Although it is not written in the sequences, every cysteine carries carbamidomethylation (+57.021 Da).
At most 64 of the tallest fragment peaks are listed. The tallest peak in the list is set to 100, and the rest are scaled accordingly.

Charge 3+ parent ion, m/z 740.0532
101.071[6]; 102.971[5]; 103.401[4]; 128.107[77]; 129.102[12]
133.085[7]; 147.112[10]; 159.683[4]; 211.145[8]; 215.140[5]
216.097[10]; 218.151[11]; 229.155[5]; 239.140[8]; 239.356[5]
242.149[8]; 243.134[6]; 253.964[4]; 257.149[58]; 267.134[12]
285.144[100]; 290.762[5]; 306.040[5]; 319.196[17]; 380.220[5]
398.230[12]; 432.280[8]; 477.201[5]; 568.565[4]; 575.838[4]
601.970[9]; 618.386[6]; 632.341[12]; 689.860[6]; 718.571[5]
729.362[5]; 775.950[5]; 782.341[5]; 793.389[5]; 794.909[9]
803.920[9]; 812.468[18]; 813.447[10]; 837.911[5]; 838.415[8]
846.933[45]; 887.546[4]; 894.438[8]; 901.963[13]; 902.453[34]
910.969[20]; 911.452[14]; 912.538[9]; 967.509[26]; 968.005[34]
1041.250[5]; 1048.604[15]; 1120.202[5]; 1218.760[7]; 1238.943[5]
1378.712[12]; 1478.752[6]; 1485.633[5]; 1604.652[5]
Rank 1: (+42.01)-LEIQSQVDSQHVGHSVLTAK (99%)
Modified residues: acetylation on the N-terminus | Precursor error: -0.5 ppm | Protein match: Apolipoprotein B-100 (APOB, P04114)
Labelled peaks:
101.071[6] (Imm-Q); 102.971[5] (?); 103.401[4] (?); 128.107[77] (a1); 129.102[12] (y1-H2O)
133.085[7] (?); 147.112[10] (y1); 159.683[4] (?); 211.145[8] (?); 215.140[5] (internal-LT)
216.097[10] (internal-QS); 218.151[11] (y2); 229.155[5] (?); 239.140[8] (?); 239.356[5] (?)
242.149[8] (internal-IQ); 243.134[6] (internal-EI); 253.964[4] (?); 257.149[58] (a2); 267.134[12] (b2-H2O)
285.144[100] (b2); 290.762[5] (?); 306.040[5] (?); 319.196[17] (y3); 380.220[5] (b3-H2O)
398.230[12] (b3); 432.280[8] (y4); 477.201[5] (?); 568.565[4] (?); 575.838[4] (?)
601.970[9] (?); 618.386[6] (y6); 632.341[12] (y12(2+)); 689.860[6] (y13(2+)); 718.571[5] (?)
729.362[5] (?); 775.950[5] (?); 782.341[5] (?); 793.389[5] (?); 794.909[9] (y15-NH3(2+))
803.920[9] (?); 812.468[18] (y8); 813.447[10] (?); 837.911[5] (?); 838.415[8] (y16-NH3(2+))
846.933[45] (y16(2+)); 887.546[4] (?); 894.438[8] (?); 901.963[13] (y17-H2O(2+)); 902.453[34] (y17-NH3(2+))
910.969[20] (y17(2+)); 911.452[14] (?); 912.538[9] (?); 967.509[26] (y18(2+)); 968.005[34] (y18(2+) isotope)
1041.250[5] (?); 1048.604[15] (y10); 1120.202[5] (?); 1218.760[7] (?); 1238.943[5] (?)
1378.712[12] (y13); 1478.752[6] (?); 1485.633[5] (?); 1604.652[5] (?)

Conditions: The sample was taken from Homo sapiens. Cleaved with trypsin. How were the ions fragmented? By HCD.